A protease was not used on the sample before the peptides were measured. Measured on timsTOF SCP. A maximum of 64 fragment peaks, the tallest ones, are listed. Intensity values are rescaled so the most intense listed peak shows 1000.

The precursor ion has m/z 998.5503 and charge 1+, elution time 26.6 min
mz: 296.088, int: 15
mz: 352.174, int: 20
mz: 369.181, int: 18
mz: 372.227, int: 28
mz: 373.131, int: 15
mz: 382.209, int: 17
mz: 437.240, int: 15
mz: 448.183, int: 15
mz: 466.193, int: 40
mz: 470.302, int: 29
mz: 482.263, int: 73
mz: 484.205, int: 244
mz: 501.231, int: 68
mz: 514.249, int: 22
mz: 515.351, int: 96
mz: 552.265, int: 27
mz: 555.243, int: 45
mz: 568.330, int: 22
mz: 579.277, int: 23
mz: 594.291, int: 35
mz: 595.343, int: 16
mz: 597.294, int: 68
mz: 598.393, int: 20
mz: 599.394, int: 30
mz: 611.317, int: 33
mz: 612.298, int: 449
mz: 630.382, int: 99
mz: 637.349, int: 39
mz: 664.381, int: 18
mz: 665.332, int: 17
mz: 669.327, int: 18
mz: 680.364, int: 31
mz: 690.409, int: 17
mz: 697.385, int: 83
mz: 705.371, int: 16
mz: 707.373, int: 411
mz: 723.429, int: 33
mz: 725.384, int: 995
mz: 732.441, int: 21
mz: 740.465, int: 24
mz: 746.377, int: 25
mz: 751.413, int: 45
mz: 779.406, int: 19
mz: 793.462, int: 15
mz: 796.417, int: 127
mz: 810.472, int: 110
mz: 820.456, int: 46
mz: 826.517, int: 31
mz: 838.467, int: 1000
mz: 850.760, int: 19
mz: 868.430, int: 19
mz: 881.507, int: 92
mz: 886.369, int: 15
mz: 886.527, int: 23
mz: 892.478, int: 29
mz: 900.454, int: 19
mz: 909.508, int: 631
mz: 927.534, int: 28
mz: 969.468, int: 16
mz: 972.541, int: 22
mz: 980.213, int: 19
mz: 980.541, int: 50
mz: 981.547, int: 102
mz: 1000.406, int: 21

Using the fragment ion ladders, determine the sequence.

With m/z 998.5503 and charge 1+, the precursor has a neutral mass of 997.543 Da.

For the b series, read from the N-terminus and start from a proton (1.007):
b 369.181: +368.174 = a gap of unknown composition
b 484.205: +115.024 = D
b 612.298: +128.093 = K
b 725.384: +113.086 = L/I
b 838.467: +113.083 = L/I
b 909.508: +71.041 = A
Remainder from the last b ion to MH+ minus water: 71.03 = A

Sequence with mass gaps: [368.174 Da]DKLLAA. I and L are not distinguished.

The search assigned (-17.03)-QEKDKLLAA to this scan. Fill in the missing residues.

Gap 368.174 -> (-17.03)-QEK (368.170)
The whole peptide comes to 997.544 Da, against 997.543 measured.

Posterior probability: 99%
What each peak is:
  369.181 b3
  372.227 internal-KDK
  466.193 b4-H2O
  470.302 internal-DKLL
  484.205 b4
  515.351 y5
  594.291 b5-H2O
  612.298 b5
  630.382 y6
  697.385 a6
  707.373 b6-H2O
  725.384 b6
  740.465 y7-H2O
  810.472 a7
  820.456 b7-H2O
  838.467 b7
  881.507 a8
  892.478 b8-NH3
  909.508 b8
  980.541 precursor-H2O